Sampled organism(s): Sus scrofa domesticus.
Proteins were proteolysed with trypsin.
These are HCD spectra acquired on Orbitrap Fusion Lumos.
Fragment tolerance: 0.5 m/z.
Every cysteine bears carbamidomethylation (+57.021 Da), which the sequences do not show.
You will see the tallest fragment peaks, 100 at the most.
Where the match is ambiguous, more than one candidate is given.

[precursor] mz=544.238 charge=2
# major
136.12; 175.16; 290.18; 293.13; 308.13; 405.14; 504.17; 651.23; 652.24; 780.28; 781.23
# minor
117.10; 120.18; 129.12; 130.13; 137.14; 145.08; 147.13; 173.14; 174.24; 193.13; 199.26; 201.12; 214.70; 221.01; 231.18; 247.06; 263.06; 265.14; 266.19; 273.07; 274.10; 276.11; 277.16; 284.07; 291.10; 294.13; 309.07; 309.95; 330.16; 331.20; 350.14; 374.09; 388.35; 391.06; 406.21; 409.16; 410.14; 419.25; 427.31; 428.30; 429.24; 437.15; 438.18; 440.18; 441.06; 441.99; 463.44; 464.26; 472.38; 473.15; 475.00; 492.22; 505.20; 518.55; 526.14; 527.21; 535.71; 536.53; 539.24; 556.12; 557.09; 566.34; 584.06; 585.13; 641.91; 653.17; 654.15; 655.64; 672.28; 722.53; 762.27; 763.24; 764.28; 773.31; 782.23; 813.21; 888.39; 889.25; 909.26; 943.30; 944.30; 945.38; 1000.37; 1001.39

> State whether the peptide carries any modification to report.
No modifications to list.

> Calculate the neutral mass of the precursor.
Applying (m/z − 1.00728) × 2 yields 1086.461 Da.

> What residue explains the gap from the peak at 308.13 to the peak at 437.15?
Gap: 129.02 | Match: glutamate (E) | Residue mass: 129.04

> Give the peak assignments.
117.10: a2+
120.18: immonium F
136.12: immonium Y
145.08: b2+
175.16: y1+
273.07: y2-NH3+
290.18: y2+ or b3-H2O+
308.13: b3+
405.14: y3+
406.21: y3+ isotope
409.16: a4+
419.25: b4-H2O+
437.15: b4+
472.38: y7++
504.17: y4+
505.20: y4+ isotope
651.23: y5+
652.24: y5+ isotope
762.27: y6-H2O+
780.28: y6+
781.23: y6+ isotope
943.30: y7+
944.30: y7+ isotope
1000.37: y8+
1001.39: y8+ isotope

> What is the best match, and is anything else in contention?
SGYEFVDDR
How sure: 99%

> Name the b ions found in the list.
b2, b3 and b4.